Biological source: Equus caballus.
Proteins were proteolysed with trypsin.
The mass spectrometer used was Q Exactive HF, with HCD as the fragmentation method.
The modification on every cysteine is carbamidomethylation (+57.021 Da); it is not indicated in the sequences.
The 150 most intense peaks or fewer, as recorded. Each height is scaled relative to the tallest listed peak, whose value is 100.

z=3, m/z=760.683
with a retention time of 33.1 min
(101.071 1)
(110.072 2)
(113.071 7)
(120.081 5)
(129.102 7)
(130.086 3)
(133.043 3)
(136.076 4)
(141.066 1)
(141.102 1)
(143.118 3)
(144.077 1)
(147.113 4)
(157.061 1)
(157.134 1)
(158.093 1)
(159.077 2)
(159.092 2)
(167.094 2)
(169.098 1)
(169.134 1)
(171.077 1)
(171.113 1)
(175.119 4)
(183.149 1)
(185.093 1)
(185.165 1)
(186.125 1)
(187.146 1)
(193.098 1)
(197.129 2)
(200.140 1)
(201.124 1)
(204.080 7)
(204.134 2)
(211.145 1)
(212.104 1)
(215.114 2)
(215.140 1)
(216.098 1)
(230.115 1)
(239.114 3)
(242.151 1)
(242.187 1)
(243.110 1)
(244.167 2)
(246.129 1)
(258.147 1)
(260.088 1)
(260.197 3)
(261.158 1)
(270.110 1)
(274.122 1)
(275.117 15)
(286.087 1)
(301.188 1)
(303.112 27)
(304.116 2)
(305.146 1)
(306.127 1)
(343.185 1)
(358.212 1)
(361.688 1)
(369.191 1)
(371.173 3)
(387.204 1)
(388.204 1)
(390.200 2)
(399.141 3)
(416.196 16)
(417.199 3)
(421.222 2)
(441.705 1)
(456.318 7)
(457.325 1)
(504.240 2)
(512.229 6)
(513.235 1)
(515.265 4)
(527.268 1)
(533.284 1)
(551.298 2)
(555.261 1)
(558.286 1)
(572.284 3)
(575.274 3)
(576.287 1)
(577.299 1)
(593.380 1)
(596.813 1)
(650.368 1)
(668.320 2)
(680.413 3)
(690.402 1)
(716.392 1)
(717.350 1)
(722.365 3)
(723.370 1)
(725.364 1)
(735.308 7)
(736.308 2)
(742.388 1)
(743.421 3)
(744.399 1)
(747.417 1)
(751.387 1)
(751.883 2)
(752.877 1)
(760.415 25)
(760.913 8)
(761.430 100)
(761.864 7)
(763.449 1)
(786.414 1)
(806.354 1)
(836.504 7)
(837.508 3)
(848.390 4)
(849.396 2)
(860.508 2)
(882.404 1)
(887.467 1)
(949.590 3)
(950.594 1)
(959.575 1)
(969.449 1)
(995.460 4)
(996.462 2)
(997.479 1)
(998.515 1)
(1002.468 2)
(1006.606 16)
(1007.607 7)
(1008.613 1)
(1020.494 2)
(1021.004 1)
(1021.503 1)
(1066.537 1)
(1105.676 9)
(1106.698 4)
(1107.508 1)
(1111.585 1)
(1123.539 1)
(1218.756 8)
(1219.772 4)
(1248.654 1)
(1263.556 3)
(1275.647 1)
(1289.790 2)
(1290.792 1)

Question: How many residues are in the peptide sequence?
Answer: 19 residues in total.

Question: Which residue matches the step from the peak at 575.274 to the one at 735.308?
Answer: The residue mass of cysteine (C) with carbamidomethylation is 160.031, which matches the gap of 160.034.

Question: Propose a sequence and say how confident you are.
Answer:
- THCLPLCSSTQFLCANNEK [strong]

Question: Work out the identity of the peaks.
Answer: 101.071 -> immonium Q | 110.072 -> immonium H | 120.081 -> immonium F | 129.102 -> y1-18 | 130.086 -> y1-17 | 133.043 -> immonium C(cam) | 147.113 -> y1 | 239.114 -> b2 | 258.147 -> y2-18 | 305.146 -> b5^2 | 361.688 -> b6^2 | 390.200 -> y3 | 399.141 -> b3 | 441.705 -> b7^2 | 504.240 -> y4 | 512.229 -> b4 | 513.235 -> b4+i | 575.274 -> y5 | 722.365 -> b6 | 723.370 -> b6+i | 735.308 -> y6 | 736.308 -> y6+i | 848.390 -> y7 | 849.396 -> y7+i | 882.404 -> b7 | 995.460 -> y8 | 996.462 -> y8+i | 1123.539 -> y9

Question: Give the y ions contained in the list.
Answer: y1, y3, y4, y5, y6, y7, y8 and y9.

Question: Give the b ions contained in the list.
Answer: b2, b3, b4, b5, b6 and b7.

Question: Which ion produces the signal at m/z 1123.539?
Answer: The peak at m/z 1123.539 is y9: the last 9 residues (QFLCANNEK), charge 1+.

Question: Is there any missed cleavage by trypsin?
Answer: No missed cleavages.